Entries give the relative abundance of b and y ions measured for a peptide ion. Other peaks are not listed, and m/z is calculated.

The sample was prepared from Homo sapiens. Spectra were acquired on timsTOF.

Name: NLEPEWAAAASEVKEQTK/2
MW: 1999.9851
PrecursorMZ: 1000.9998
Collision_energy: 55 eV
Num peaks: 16
228.134 70 b2
357.177 70 b3
376.219 79 y3
505.262 28 y4
583.272 44 b5
633.357 62 y5
732.425 85 y6
840.389 100 b7
861.468 63 y7
948.500 83 y8
1019.537 49 y9
1053.500 89 b10
1090.574 65 y10
1161.611 68 y11
1232.648 67 y12
1644.823 26 y15

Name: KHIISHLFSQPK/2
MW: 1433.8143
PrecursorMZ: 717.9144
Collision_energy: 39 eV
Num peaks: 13
244.166 48 y2
266.161 54 b2
372.224 78 y3
379.245 90 b3
459.256 32 y4
492.329 100 b4
606.325 74 y5
719.409 73 y6
856.468 40 y7
943.500 77 y8
1056.584 27 y9
1169.668 32 y10
1191.663 19 b10

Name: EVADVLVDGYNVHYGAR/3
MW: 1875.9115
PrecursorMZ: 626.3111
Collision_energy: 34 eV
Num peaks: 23
303.178 44 y3
415.182 60 b4
466.241 47 y4
490.241 94 y8 2+
514.251 75 b5
518.752 73 y9 2+
576.265 69 y10 2+
603.300 94 y5
625.799 100 y11 2+
627.335 73 b6
682.341 56 y12 2+
702.368 44 y6
726.403 59 b7
789.389 44 y14 2+
816.389 34 b15 2+
816.411 63 y7
824.908 63 y15 2+
874.442 25 y16 2+
979.474 64 y8
1036.496 26 y9
1151.523 56 y10
1250.591 44 y11
1363.675 7 y12

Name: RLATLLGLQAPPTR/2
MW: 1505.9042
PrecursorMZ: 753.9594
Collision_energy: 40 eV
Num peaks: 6
442.277 76 b4
470.272 62 y4
541.309 31 y5
725.467 60 b7
1037.647 100 b10
1350.810 24 y13

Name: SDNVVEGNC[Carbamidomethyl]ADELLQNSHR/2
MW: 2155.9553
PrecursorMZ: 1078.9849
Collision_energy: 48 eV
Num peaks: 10
317.109 47 b3
416.178 49 b4
513.253 62 y4
515.246 47 b5
754.395 100 y6
1111.549 53 y9
1161.448 37 b11
1403.574 45 b13
1513.681 11 y13
1642.724 38 y14

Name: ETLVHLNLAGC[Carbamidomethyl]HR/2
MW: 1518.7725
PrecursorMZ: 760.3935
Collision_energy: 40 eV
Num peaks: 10
580.309 68 b5
600.267 81 y5
693.393 83 b6
713.351 47 y6
827.394 100 y7
920.520 44 b8
940.478 52 y8
1077.537 63 y9
1176.605 36 y10
1208.609 21 b11

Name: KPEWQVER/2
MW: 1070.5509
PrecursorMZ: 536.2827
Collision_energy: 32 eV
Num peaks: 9
304.162 45 y2
355.198 100 b3
403.230 51 y3
531.289 49 y4
541.277 52 b4
717.368 87 y5
768.404 37 b6
846.410 46 y6
943.463 52 y7

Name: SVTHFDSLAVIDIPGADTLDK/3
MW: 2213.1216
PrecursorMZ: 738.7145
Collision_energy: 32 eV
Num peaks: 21
344.158 21 b6 2+
408.709 52 y8 2+
465.251 50 y9 2+
476.271 42 y4
529.269 68 b10 2+
585.811 30 b11 2+
591.298 13 y5
643.325 69 b12 2+
662.336 15 y6
687.310 20 b6
719.357 68 y7
774.342 37 b7
816.410 100 y8
887.426 32 b8
929.494 14 y9
958.463 63 b9
1044.521 5 y10
1057.531 30 b10
1157.605 32 y11
1285.642 16 b12
1398.726 22 b13

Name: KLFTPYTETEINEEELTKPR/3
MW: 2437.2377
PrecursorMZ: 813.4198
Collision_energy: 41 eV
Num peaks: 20
272.172 56 y2
389.255 87 b3
490.302 66 b4
501.314 65 y4
614.398 34 y5
614.830 74 y10 2+
662.345 60 b11 2+
679.352 100 y11 2+
743.441 66 y6
783.888 95 b13 2+
794.397 60 y13 2+
844.921 39 y14 2+
851.466 20 b7
872.484 55 y7
926.452 75 y15 2+
974.979 87 y16 2+
980.509 79 b8
1099.037 45 y18 2+
1115.569 45 y9
1210.599 40 b10